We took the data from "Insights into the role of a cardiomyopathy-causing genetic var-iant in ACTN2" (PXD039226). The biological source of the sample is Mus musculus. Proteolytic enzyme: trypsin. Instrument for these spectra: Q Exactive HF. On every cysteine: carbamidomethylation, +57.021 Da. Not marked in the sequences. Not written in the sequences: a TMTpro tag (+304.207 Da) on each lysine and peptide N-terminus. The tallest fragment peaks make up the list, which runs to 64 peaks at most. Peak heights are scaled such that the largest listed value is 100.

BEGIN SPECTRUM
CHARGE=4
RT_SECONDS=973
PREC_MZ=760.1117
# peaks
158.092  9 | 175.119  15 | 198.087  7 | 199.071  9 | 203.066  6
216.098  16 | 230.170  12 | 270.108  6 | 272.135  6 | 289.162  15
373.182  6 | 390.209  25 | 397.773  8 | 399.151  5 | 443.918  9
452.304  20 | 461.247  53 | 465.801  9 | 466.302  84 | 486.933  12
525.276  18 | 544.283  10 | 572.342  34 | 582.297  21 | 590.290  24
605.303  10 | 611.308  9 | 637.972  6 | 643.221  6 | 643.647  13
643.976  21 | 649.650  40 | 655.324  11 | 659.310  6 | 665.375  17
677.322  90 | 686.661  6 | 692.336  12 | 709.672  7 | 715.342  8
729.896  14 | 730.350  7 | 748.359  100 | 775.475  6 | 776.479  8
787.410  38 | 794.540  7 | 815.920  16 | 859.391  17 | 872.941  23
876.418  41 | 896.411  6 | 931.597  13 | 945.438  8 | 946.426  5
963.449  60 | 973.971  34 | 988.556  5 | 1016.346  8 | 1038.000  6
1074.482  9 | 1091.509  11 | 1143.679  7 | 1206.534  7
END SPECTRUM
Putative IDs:
  GKHPDGEEDGNSDQSQASEATGGR (very high, 99%)
Mods: only the fixed ones | Chemical formula: C109[13C]14H195N35[15N]4O50 | Calculated monoisotopic mass: 3036.4266 Da | Explained intensity: 86% | Neutral mass: 3036.418 Da | Residues the ladder does not order: G1-K2, P4-D5, G6-E7
Peak annotations:
y1-NH3: 158.092
y1: 175.119
QS-H2O internal: 198.087
SD internal: 203.066
QS internal: 216.098
PDG internal: 270.108
y3-NH3: 272.135
y3: 289.162
y4-NH3: 373.182
y4: 390.209
b2++: 397.773
PDGE internal: 399.151
b7+++: 443.918
y5: 461.247
b3++: 466.302
b8+++: 486.933
b9+++: 525.276
b10+++: 544.283
b5++: 572.342
b11+++: 582.297
y6: 590.290
b12+++: 611.308
PDGEED internal: 643.221
b13+++: 649.650
y7-H2O: 659.310
b7++: 665.375
y7: 677.322
b14+++: 692.336
b8++: 729.896
y8-H2O: 730.350
y8: 748.359
b9++: 787.410
b2: 794.540
b10++: 815.920
y9-NH3: 859.391
b11++: 872.941
y9: 876.418
b3: 931.597
y10-H2O: 945.438
y10-NH3: 946.426
y10: 963.449
b13++: 973.971
b14++: 1038.000
y11-NH3: 1074.482
y11: 1091.509
b5: 1143.679
y12: 1206.534